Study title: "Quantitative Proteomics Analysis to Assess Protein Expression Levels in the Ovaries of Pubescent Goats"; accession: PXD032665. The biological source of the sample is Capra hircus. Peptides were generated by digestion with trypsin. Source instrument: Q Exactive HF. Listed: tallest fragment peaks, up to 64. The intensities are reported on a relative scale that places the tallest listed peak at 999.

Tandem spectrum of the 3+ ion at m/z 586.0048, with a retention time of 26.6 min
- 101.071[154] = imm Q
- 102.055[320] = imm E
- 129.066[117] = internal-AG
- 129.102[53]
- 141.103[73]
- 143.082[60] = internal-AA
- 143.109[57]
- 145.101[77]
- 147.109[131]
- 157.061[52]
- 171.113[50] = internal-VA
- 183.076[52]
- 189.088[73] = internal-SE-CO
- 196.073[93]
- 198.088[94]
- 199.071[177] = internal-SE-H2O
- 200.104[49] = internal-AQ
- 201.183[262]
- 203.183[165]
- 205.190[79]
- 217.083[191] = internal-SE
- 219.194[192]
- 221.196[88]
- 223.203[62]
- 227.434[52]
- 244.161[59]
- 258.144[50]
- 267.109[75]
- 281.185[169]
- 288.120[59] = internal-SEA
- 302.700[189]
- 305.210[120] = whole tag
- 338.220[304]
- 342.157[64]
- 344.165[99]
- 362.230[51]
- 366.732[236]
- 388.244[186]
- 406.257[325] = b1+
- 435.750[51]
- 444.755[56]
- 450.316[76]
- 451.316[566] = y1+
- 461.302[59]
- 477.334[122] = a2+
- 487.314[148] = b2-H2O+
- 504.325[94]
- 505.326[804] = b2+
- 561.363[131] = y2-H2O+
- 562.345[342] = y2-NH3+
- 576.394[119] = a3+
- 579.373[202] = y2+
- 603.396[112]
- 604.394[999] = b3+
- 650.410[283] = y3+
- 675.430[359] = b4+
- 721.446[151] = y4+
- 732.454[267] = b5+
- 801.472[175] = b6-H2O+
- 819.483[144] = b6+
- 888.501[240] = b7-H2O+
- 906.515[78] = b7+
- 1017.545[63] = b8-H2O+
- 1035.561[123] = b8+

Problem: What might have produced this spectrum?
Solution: {"[+304.2054]-TVVAGSSEAAQK[+304.2054]": "99%"}

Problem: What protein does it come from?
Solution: Dimethylargininase (A0A8C2RWS7), residues 183 to 194; it is shared, with other genes numbering 2.

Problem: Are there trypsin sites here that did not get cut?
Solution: The peptide contains none.